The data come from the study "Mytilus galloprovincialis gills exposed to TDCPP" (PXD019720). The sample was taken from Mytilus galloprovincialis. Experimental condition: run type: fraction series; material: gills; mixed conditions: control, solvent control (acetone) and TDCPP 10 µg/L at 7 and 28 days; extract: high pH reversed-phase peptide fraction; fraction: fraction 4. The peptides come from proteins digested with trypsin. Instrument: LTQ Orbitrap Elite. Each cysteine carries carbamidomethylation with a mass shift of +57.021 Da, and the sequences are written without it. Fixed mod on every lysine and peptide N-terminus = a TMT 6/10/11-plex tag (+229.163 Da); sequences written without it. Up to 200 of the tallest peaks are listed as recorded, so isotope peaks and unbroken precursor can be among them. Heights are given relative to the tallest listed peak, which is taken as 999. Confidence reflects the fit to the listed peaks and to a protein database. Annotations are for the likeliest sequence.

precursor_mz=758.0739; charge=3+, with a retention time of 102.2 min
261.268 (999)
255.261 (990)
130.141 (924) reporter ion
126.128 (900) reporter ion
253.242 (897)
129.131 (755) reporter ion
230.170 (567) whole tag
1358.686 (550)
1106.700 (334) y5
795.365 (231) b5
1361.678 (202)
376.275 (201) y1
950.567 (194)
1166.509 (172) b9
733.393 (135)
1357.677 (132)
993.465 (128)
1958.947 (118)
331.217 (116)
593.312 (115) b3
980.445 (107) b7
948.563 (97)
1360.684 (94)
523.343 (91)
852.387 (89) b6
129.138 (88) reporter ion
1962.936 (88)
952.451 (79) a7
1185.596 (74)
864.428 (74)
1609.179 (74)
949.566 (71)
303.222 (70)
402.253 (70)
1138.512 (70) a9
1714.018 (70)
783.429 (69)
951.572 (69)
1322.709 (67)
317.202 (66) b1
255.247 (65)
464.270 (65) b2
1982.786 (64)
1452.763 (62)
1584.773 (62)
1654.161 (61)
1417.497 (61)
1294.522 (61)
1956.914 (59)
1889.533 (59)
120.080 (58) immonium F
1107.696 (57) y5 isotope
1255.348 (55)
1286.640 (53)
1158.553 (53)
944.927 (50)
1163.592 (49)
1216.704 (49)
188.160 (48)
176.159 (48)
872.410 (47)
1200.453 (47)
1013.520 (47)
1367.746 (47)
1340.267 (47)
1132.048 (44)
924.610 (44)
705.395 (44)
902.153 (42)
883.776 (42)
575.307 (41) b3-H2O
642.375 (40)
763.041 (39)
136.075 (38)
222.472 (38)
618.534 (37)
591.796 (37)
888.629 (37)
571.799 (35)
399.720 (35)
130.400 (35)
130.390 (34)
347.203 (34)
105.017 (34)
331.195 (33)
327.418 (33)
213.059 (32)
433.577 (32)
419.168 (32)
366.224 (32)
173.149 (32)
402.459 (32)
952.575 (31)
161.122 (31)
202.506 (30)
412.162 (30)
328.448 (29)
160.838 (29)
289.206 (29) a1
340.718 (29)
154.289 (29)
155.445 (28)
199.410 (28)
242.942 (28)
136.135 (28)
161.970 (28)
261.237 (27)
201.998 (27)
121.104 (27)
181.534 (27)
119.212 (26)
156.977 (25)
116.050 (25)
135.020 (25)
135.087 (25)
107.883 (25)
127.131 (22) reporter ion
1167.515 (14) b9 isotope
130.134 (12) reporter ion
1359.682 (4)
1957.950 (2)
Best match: SFESDGQGEPEFKK
P(correct): 0.90
Mods: only the fixed ones | Chemical formula: C93[13C]12H161N20[15N]3O32 | Monoisotopic mass: 2271.1992 Da | Intensity explained: 38% | Source protein: Far upstream element-binding protein (MGAL_10B027877, A0A8B6FTA2) | Measured neutral mass: 2271.200 Da | Residues whose order the peaks leave open: S4-D5, G8-E9, P10-K13
Another precursor seems to contribute: TATTEMEFK, 2+, precursor 758.41. Ions: 402.253 = b2, 523.343 = y2, 733.393 = b5, 783.429 = y4, 864.428 = b6, 1013.520 = y6, 1185.596 = y8